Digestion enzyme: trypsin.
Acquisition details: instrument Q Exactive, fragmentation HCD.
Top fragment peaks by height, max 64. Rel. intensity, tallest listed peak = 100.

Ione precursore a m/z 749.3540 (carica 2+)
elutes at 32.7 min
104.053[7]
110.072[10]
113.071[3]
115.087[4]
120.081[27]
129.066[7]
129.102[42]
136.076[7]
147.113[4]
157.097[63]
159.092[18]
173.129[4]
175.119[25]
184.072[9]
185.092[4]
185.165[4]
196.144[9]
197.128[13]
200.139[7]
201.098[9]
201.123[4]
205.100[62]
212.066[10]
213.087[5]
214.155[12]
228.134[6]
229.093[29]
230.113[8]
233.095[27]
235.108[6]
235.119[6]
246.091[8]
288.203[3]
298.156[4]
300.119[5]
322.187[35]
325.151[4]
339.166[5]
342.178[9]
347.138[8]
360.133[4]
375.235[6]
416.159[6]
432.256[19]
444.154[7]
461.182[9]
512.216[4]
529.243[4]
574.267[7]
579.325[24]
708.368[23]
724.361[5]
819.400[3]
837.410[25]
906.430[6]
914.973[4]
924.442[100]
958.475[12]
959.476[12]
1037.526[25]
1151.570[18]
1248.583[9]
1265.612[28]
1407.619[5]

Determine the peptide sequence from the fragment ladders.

The precursor ion (m/z 749.3540, charge 2+) has a neutral mass of 1496.693 Da.

With water plus a proton (19.018) as the starting point, the y ladder from the C-terminus reads:
y1 175.119: +156.101 = R
y2 288.203: +113.084 = L/I
y3 375.235: +87.032 = S
y4 432.256: +57.021 = G
y5 579.325: +147.069 = F
y6 708.368: +129.043 = E
y7 837.410: +129.042 = E
y8 924.442: +87.032 = S
y9 1037.526: +113.084 = L/I
y10 1151.570: +114.044 = N
y11 1265.612: +114.042 = N
Taking the last y ion from MH+ leaves 232.09 = a gap consistent with M + T

b ladder, read from the N-terminal end, beginning with a proton (1.007):
b2 233.095: +232.088 = a gap consistent with M + T
b3 347.138: +114.043 = N
b4 461.182: +114.044 = N
b5 574.267: +113.085 = L/I

Sequence with mass gaps: [232.088]NNLSEEFGSLR. Each L may be isoleucine.

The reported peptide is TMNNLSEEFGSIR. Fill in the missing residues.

Gap 232.088 -> TM (232.088)
Calculated mass 1496.693 Da; observed 1496.693 Da.

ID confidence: 99%
Peaks accounted for: 104.053 = imm(M) | 120.081 = imm(F) | 173.129 = internal LS-28 | 175.119 = y1 | 200.139 = internal NL-28 | 201.098 = internal NN-28 | 201.123 = internal LS | 205.100 = a2 | 228.134 = internal NL | 229.093 = internal NN | 233.095 = b2 | 246.091 = internal MN | 288.203 = y2 | 342.178 = internal NNL | 347.138 = b3 | 360.133 = internal MNN | 375.235 = y3 | 432.256 = y4 | 444.154 = b4-17 | 461.182 = b4 | 574.267 = b5 | 579.325 = y5 | 708.368 = y6 | 819.400 = y7-18 | 837.410 = y7 | 906.430 = y8-18 | 924.442 = y8 | 1037.526 = y9 | 1151.570 = y10 | 1248.583 = y11-17 | 1265.612 = y11